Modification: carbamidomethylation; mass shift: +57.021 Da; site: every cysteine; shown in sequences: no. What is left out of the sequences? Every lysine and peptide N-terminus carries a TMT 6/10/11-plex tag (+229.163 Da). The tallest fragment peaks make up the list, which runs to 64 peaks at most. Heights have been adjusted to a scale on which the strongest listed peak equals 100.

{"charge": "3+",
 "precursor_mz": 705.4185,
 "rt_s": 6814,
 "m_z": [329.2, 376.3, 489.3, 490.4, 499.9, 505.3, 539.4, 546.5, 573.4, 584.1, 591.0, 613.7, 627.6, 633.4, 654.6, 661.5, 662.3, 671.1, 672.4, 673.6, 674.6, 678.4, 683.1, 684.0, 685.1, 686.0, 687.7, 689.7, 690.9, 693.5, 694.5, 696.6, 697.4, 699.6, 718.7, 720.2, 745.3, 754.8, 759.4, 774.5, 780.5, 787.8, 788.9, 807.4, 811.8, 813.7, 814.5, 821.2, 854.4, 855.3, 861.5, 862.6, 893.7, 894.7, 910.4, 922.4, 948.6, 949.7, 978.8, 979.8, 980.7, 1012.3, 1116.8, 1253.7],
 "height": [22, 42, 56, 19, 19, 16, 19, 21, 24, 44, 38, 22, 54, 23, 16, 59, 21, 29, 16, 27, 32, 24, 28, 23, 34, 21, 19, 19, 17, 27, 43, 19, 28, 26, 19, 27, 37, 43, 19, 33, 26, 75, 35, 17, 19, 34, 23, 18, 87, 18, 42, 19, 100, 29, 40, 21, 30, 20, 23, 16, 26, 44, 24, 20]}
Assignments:
m/z 376.3: y1
m/z 489.3: y2
m/z 661.5: y4
m/z 774.5: y5
m/z 861.5: y6
m/z 499.9: y7^2
m/z 584.1: y9^2
m/z 696.6: y12^2
m/z 893.7: y16^2
m/z 329.2: b1
m/z 539.4: b3
m/z 780.5: b6
m/z 948.6: b8
m/z 1116.8: b10
m/z 1253.7: b11
m/z 627.6: b11^2
m/z 671.1: b12^2
m/z 813.7: b15^2
m/z 699.6: precursor-18^3
m/z 490.4: y2 iso1
m/z 662.3: y4 iso1
m/z 862.6: y6 iso1
m/z 949.7: b8 iso1
Best match: VPLPSGPAPAHSLGDLK
Reliability: 99%
Alternatives: none
Calculated monoisotopic mass: 2113.2301 Da
Precursor error: +1.7 ppm
Matched intensity: 40%
Bond coverage: 11 of 16
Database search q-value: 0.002
Protein match: Protein ENTREP3 (ENTREP3, P81408)
Protein positions: 563-579
Species: Homo sapiens
Neutral mass: 2113.234 Da
Order taken from the database: P2-L3, P4-S5, P7-A8, P9-A10, G14-D15

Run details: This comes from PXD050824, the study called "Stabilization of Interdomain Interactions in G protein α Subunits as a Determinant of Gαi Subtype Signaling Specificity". Source species: Homo sapiens. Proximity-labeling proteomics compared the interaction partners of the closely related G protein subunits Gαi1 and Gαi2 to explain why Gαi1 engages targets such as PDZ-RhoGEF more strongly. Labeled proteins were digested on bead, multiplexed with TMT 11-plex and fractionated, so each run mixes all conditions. On-bead tryptic digestion of proximity-labeled proteins, TMT 11-plex labeling, high-pH reversed-phase fractionation into eight fractions; nanoLC C18 50 cm, Orbitrap Fusion with multinotch SPS-MS3 quantitation. Proteins were cut into peptides with trypsin. Mass spectrometer Orbitrap Fusion, fragmentation CID. Fragment tolerance: 0.5 m/z.